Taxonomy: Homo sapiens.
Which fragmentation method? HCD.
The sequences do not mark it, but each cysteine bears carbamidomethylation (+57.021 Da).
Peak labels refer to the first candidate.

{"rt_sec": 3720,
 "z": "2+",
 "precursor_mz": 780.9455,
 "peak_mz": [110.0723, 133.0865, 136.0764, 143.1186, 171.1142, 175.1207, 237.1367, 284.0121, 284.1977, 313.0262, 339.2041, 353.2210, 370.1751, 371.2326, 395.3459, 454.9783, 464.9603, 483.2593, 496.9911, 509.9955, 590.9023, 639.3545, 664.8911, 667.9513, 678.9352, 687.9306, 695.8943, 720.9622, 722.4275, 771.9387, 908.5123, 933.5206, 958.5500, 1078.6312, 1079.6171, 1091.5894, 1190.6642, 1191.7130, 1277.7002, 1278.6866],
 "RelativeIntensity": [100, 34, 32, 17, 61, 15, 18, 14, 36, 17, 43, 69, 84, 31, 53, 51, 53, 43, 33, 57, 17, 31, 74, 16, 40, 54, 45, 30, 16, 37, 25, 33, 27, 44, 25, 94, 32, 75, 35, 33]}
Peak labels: y3 (370.1751), y4 (483.2593), y8 (933.5206), y10 (1091.5894), y11 (1190.6642), y12 (1277.7002), y12++ (639.3545), y13++ (695.8943), b2 (171.1142), b3 (284.1977), b4 (371.2326), b11 (1078.6312), b12 (1191.7130), b13++ (664.8911), b4-H2O (353.2210), a2 (143.1186), prec-H2O++ (771.9387), internal HV (237.1367), imm. H (110.0723)
Peptide: VALSVSASHLLLHVD, confident
Elemental formula: C70H117N19O21; Calculated mass: 1559.8671 Da; Precursor error: +6.0 ppm; Protein: Protein kinase C-binding protein NELL1 (NELL1, Q92832); Species: Homo sapiens; Residues the ladder does not order: V1-A2, S6-A7, S8-L11, V14-D15